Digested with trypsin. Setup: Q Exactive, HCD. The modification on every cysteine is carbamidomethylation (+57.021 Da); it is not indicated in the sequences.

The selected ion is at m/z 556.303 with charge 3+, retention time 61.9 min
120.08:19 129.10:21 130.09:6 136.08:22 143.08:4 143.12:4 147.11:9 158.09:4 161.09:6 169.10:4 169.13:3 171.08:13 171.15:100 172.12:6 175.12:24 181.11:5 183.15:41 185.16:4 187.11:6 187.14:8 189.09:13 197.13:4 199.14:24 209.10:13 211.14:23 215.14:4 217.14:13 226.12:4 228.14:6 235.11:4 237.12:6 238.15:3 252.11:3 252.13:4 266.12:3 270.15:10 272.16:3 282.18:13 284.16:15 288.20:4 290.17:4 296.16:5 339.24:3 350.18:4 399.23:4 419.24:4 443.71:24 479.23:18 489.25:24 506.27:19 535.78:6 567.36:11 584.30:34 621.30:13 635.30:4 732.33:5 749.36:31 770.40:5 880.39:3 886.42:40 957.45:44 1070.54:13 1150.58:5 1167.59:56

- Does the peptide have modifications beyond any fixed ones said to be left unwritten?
  Yes - dioxidation on W12.

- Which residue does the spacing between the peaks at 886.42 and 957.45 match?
  The separation is 71.03, consistent with alanine (A) at residue mass 71.04.

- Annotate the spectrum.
  175.12 y1 +R
288.20 y2 +L
506.27 y3 +W[Dioxidation]
621.30 y4 +D
749.36 y5 +Q
886.42 y6 +H
443.71 y6++
957.45 y7 +A
479.23 y7++
1070.54 y8 +I
535.78 y8++
1167.59 y9 +P
584.30 y9++
199.14 b2 +VV
158.09 y1-NH3
489.25 y3-NH3
732.33 y5-NH3
171.15 a2
161.09 internal ST-CO
169.10 internal VS-H2O
171.08 internal ST-H2O
181.11 internal AH-CO
183.15 internal LP-CO
187.11 internal VS
187.14 internal TL-CO
189.09 internal ST
197.13 internal TL-H2O
209.10 internal AH
211.14 internal LP
215.14 internal TL
266.12 internal HQ
282.18 internal PIA
399.23 internal STLP
419.24 internal PIAH

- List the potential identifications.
  VVSTLPIAHQDW[Dioxidation]LR (prob. 90%)

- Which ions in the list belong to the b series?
  b2.

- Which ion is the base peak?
  mz=171.15; ion=a2; description=the first 2 residues (VV), charge 1+, minus CO